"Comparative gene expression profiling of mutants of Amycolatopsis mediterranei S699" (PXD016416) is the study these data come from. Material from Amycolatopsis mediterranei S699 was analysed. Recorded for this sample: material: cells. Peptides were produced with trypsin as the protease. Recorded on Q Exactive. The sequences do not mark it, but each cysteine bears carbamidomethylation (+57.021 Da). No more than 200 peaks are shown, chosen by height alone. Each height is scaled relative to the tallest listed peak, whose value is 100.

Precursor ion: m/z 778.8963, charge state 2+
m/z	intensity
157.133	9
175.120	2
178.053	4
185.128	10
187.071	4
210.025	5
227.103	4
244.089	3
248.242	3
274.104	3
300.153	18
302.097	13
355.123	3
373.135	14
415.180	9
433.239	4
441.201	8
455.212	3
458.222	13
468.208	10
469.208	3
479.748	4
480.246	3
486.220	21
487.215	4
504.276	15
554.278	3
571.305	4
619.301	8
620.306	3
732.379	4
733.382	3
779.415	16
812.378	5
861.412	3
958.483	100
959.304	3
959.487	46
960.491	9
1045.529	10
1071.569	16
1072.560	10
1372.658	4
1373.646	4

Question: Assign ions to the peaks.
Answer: 433.239 is y5, 504.276 is y6 +A, 619.301 is y7 +D, 732.379 is y8 +I, 861.412 is y9 +E, 958.483 is y10 +P, 479.748 is y10^2, 1071.569 is y11 +L, 1372.658 is y14 +DGE, 185.128 is b2 +IA, 300.153 is b3 +D, 486.220 is b5 +GE, 468.208 is b5-H2O, 157.133 is a2, 458.222 is a5, 187.071 is AD internal, 227.103 is PE internal, 274.104 is DAS internal, 302.097 is DGE internal, 373.135 is ADGE internal, 415.180 is DGEL internal, 455.212 is PEID internal, 469.208 is b5-H2O+i, 480.246 is y10^2+i, 620.306 is y7+i, 733.382 is y8+i, 959.487 is y10+i, 960.491 is y10+2i

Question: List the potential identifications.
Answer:
1. IADGELPEIDASGAAK, firm, 99%

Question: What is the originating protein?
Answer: Maltooligosyl trehalose synthase (RAM_13175, A0A9R0NV42), residues 641 to 656.

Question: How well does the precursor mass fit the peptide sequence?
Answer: m/z calculated: 778.8938. Resulting error: +3.3 ppm.